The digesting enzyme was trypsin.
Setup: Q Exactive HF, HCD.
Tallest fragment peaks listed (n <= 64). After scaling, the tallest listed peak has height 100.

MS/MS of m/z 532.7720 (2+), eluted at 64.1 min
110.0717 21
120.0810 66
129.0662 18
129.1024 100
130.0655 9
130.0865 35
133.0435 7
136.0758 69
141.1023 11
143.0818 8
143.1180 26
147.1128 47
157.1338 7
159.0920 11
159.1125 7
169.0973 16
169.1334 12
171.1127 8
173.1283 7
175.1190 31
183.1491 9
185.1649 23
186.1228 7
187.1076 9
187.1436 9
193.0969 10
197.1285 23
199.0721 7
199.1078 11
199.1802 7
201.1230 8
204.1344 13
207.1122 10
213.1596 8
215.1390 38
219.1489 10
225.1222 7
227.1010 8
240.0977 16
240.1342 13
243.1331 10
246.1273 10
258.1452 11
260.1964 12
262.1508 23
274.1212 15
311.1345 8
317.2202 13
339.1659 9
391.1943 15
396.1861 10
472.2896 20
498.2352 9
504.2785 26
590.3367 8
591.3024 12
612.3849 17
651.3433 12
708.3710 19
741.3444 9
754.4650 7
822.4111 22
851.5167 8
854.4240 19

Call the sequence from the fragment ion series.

With m/z 532.7720 and charge 2+, the precursor has a neutral mass of 1063.529 Da.

In the y series, reading runs from the C-terminus and begins at water plus a proton (19.018):
y1 175.1190: +156.1012 = R
y2 262.1508: +87.0318 = S
y3 391.1943: +129.0435 = E
y4 504.2785: +113.0842 = L/I
y5 651.3433: +147.0648 = F
y6 708.3710: +57.0277 = G
y7 822.4111: +114.0401 = N
MH+ exceeds the last y ion by 242.13, corresponding to maybe E + L/I, or K + N; order not shown

What the steps support is [242.13]NGFLESR; they leave the rest open. Mass does not tell L from I, so L stands for either.

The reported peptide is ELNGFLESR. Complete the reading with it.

242.13 Da is EL, whose residues add up to 242.127.
The whole peptide comes to 1063.530 Da, against 1063.529 measured.

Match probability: 99%
Peak annotations: 120.0810 -> imm. F | 175.1190 -> y1+ | 215.1390 -> a2+ | 225.1222 -> b2-H2O+ | 243.1331 -> b2+ | 262.1508 -> y2+ | 339.1659 -> b3-H2O+ | 391.1943 -> y3+ | 396.1861 -> b4-H2O+ | 504.2785 -> y4+ | 651.3433 -> y5+ | 708.3710 -> y6+ | 822.4111 -> y7+